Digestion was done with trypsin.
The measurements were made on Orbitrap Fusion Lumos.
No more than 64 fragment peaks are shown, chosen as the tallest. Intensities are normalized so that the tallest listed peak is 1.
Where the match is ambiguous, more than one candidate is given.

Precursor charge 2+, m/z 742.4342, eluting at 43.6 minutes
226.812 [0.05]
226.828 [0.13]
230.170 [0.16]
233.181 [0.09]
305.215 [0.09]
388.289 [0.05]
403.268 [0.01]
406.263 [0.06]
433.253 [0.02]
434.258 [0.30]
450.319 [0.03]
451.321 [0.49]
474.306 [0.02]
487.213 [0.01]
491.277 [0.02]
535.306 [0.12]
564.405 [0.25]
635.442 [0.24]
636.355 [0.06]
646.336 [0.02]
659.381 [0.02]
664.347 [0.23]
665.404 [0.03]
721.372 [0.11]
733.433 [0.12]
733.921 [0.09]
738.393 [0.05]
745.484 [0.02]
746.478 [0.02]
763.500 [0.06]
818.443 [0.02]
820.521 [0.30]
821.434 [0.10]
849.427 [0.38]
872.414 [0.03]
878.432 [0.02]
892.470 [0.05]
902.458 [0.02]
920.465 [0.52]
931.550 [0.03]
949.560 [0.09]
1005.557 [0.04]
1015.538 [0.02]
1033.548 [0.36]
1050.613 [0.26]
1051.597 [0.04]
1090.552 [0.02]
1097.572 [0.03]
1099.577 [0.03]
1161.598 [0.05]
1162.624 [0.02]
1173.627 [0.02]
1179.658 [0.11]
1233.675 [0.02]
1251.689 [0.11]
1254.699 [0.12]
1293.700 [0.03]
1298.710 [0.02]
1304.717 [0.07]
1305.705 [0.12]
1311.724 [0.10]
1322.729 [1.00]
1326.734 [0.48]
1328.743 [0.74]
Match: (+304.21)-ETEGQALK(+304.21) (confidence 0.99)
Monoisotopic mass: 1482.8539 Da
Error: -0.0 ppm
Matched intensity: 53%
Backbone bonds with an ion: 7 of 7
Stretches of unproven order: none
Explained peaks: b6 at 920.47, y1 at 451.32, b5 at 849.43, b7 at 1033.55, b1 at 434.26, y5 at 820.52, y7 at 1050.61, y2 at 564.41, y3 at 635.44, b3 at 664.35, precursor-H2O++ at 733.43, b2 at 535.31, b4 at 721.37, a5 at 821.43, cleaved tag at 305.22, y6 at 949.56, precursor-NH3++ at 733.92, a1 at 406.26, a3 at 636.36, y4 at 763.50, a6 at 892.47, a7 at 1005.56, y6-H2O at 931.55, y4-NH3 at 746.48, b7-H2O at 1015.54, b3-H2O at 646.34, b6-H2O at 902.46